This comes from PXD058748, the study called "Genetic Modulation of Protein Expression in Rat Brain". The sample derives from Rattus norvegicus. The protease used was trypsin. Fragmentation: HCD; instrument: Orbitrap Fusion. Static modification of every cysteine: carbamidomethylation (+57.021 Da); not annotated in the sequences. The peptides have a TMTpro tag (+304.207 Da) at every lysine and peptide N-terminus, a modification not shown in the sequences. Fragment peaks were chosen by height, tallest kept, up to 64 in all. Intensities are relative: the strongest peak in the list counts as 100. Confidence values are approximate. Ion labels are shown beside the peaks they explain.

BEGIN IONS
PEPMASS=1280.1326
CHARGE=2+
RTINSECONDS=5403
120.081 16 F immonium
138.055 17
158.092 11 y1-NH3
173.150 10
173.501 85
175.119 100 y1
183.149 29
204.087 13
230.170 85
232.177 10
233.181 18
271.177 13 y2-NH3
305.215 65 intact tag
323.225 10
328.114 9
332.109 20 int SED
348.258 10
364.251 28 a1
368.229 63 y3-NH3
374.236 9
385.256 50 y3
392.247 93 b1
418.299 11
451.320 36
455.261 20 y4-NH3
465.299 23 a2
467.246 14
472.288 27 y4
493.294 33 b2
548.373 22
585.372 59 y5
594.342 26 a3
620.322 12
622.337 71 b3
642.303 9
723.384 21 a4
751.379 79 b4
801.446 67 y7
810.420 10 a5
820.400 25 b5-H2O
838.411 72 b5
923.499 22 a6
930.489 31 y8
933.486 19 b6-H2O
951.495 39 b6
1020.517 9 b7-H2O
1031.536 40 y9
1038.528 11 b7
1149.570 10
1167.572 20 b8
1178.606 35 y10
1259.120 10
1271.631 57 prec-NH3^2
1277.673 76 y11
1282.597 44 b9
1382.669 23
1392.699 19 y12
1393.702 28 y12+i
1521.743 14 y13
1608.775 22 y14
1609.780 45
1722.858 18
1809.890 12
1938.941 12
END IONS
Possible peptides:
- STEESLSEDVFTESELSPIR (99%)
Mods: only the fixed ones
Elemental formula: C103[13C]7H176N24[15N]2O43
Monoisotopic mass: 2558.2560 Da
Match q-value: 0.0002
Residues whose order the peaks leave open: S14-E15, P18-I19